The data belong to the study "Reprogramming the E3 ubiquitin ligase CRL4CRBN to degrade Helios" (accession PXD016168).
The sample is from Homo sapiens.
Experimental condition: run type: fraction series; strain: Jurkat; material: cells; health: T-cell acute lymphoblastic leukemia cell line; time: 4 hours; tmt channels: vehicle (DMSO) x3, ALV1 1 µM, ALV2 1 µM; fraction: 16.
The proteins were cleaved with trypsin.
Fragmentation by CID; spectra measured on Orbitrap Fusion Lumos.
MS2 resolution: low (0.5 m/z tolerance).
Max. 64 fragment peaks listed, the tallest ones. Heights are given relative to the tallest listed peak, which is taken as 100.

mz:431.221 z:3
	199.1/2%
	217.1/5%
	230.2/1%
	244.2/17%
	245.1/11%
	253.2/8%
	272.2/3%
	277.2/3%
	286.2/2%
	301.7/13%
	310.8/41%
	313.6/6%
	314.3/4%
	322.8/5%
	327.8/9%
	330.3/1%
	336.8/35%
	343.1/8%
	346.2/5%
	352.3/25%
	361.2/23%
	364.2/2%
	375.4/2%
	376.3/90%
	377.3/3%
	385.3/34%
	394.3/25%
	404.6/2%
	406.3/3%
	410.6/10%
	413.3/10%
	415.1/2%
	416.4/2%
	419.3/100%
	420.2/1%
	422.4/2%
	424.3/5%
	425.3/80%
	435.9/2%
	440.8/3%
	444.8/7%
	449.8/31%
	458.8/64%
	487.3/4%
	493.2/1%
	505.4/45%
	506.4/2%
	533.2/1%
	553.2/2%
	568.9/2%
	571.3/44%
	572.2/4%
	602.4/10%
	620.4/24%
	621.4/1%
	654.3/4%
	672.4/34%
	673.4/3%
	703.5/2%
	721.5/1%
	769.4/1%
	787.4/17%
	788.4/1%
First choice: HQGTFTDEK(tmt)
Estimated confidence: 0.99
Calculated monoisotopic mass: 1290.6407 Da; Explained intensity: 74%; Bond coverage: 5 of 8; From protein: SWI/SNF complex subunit SMARCC1 (SMARCC1, Q92922); Organism: Homo sapiens; Observed mass: 1290.641 Da; Residues whose order the peaks leave open: H1-T4
Assignments: 253.2: y2++; 277.2: b5-H2O++; 310.8: y3++; 327.8: b6-H2O++; 336.8: b6++; 352.3: y4-H2O++; 361.2: y4++; 376.3: y1+; 377.3: y1+ isotope; 385.3: b7-H2O++; 394.3: b7++; 406.3: b4-H2O+; 424.3: b4+; 425.3: precursor-H2O+++; 449.8: b8-H2O++; 458.8: b8++; 487.3: y2-H2O+; 505.4: y2+; 506.4: y2+ isotope; 571.3: b5+; 572.2: b5+ isotope; 602.4: y3-H2O+; 620.4: y3+; 621.4: y3+ isotope; 654.3: b6-H2O+; 672.4: b6+; 673.4: b6+ isotope; 721.5: y4+; 787.4: b7+; 788.4: b7+ isotope